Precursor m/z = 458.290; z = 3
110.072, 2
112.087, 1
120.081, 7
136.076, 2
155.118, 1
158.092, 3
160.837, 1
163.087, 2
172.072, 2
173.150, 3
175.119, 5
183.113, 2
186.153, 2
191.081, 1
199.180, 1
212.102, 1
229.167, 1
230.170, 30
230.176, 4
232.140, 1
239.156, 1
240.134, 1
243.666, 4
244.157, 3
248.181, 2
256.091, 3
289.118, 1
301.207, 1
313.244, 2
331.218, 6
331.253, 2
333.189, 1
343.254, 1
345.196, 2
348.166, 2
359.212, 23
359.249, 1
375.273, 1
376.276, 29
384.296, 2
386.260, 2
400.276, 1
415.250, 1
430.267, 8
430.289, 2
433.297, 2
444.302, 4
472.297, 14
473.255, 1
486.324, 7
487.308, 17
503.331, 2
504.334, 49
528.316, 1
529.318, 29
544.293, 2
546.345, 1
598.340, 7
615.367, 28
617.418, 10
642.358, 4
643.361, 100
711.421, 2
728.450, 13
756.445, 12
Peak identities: 172.072: internal GN, 230.170: whole tag, 244.157: y2-NH3++, 331.218: a1, 359.212: b1, 359.249: y1-NH3, 376.276: y1, 444.302: a2, 472.297: b2, 486.324: y2-H2O, 487.308: y2-NH3, 504.334: y2, 529.318: b3, 615.367: a4, 617.418: y3, 643.361: b4, 728.450: a5, 756.445: b5
Rank 1: [TMT6plex]-ELGNIIQK[TMT6plex], near certain
Taxon: Homo sapiens
Neutral mass: 1371.848 Da
Residues whose order the peaks leave open: none

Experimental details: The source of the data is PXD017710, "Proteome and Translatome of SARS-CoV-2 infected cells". Sample: Homo sapiens. The sample: run type: fraction series; material: cells; fraction: 5. The peptides result from digestion with trypsin. Precursors were fragmented using HCD; instrument: Q Exactive HF.